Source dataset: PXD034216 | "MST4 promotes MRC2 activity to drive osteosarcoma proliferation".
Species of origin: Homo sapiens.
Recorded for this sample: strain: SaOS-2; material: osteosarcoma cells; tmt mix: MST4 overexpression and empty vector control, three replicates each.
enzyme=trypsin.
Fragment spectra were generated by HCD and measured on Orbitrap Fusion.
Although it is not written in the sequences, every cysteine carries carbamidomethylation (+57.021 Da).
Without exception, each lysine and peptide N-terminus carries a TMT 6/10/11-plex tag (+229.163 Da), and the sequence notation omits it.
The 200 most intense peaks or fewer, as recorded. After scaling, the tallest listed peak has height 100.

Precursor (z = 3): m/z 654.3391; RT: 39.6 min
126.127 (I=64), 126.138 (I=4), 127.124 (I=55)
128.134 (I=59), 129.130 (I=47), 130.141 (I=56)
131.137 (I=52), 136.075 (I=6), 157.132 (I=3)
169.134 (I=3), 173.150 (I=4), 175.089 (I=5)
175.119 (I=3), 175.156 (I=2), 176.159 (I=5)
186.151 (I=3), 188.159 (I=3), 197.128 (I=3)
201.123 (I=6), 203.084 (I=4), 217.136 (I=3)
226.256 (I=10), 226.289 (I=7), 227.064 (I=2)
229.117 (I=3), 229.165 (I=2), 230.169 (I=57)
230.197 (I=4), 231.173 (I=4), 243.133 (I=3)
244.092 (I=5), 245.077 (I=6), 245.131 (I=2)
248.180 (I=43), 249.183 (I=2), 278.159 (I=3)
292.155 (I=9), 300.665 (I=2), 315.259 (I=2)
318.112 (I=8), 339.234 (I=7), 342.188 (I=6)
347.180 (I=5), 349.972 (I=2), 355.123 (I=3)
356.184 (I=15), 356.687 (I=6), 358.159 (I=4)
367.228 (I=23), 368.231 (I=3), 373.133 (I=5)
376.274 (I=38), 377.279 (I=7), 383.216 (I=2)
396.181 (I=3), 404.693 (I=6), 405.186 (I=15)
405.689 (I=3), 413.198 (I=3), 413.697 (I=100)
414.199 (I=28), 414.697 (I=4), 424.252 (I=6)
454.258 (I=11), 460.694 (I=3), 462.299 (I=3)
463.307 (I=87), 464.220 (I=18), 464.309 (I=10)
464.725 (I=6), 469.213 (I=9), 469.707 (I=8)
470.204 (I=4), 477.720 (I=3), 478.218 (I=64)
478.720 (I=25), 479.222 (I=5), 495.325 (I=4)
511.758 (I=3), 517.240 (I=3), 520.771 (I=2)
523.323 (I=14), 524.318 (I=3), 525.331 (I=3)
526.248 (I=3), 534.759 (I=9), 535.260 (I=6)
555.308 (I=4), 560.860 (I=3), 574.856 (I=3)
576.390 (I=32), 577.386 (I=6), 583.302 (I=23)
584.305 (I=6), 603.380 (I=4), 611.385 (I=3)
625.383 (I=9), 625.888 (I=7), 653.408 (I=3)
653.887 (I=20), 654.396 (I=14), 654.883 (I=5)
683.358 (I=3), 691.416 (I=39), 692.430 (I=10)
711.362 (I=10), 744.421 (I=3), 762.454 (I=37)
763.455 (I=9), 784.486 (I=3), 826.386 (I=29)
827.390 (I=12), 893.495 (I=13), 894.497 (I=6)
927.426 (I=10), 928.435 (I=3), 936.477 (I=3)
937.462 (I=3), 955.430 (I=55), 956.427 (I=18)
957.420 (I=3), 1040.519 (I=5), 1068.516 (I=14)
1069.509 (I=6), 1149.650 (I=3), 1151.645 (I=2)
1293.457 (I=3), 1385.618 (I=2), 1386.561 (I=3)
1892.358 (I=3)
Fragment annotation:
y1 +K	376.27
y2 +S	463.31
y3 +I	576.39
y4 +D	691.42
y5 +A	762.45
y6 +M	893.50
b1 +H	367.23
b2 +S	454.26
b3 +E	583.30
b3^2+	292.16
b4 +Q	711.36
b4^2+	356.18
b5 +D	826.39
b5^2+	413.70
b6 +E	955.43
b6^2+	478.22
b7 +L	1068.52
b7^2+	534.76
b10 +MAD	1385.62
b4-18^2+	347.18
b5-18^2+	404.69
b5-17^2+	405.19
b6-18^2+	469.21
b6-17^2+	469.71
b7-17^2+	526.25
a1	339.23
a3	555.31
a7	1040.52
internal MA-28	175.09
internal IS	201.12
internal MA	203.08
internal LM-28	217.14
internal DE-18	227.06
internal DI	229.12
internal EL	243.13
internal QD	244.09
internal DE	245.08
internal LM	245.13
internal MAD	318.11
internal EQD-18	355.12
internal DEL	358.16
internal EQD	373.13
whole tag	230.17
tag reporter	126.13
tag reporter	127.12
tag reporter	128.13
tag reporter	129.13
tag reporter	130.14
tag reporter	131.14
whole tag isotope	231.17
b4^2+ isotope	356.69
b1 isotope	368.23
y1 isotope	377.28
b5-17^2+ isotope	405.69
b5^2+ isotope	414.20
b5^2+ 2nd isotope	414.70
y2 isotope	464.31
b6-17^2+ isotope	470.20
b6^2+ isotope	478.72
b6^2+ 2nd isotope	479.22
b7^2+ isotope	535.26
b3 isotope	584.31
y5 isotope	763.46
b5 isotope	827.39
y6 isotope	894.50
b6 isotope	956.43
Match: HSEQDELMADISK
Reliability: confident
PTMs: only the fixed ones | Precursor mass error: -1.2 ppm | Share of listed intensity explained: 79% | Backbone bonds with an ion: 12 of 12 | Organism: Homo sapiens | Precursor neutral mass: 1959.995 Da | Order not fixed by the main ion series: none